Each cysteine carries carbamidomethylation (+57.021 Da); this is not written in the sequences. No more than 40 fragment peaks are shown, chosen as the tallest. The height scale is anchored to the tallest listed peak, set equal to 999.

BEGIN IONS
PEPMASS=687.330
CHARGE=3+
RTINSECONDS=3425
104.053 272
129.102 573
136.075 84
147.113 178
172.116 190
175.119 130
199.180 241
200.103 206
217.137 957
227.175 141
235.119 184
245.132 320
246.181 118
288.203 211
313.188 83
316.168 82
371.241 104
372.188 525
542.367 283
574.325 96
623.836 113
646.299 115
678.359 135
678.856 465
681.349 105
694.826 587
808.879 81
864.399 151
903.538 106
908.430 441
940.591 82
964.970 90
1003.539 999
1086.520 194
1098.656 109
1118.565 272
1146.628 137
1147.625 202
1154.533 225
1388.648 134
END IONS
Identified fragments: Imm-M = 104.053, y1-H2O = 129.102, Imm-Y = 136.075, y1 = 147.113, a2 = 217.137, b2 = 245.132, y2 = 246.181, internal LAQ = 313.188, b3 = 316.168, y11++ = 646.299, y12++ = 694.826, y14++ = 808.879, y15-NH3++ = 864.399, y16++ = 908.430, y17++ = 964.970, y10 = 1154.533, y12 = 1388.648
Sequence: MLAQLDPHSTYNNAEEVK
Probability: 0.99
Other possibilities: nothing close
Mods: none; Calculated mass: 2058.9681 Da; Bond coverage: 9 of 17; Observed mass: 2058.968 Da; Stretches of unproven order: L5-D6, S9-E16

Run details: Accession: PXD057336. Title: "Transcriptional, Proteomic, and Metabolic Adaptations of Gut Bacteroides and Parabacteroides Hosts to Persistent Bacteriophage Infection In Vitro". The peptides result from digestion with trypsin. MS instrument: Orbitrap Exploris 480 | fragmentation: HCD.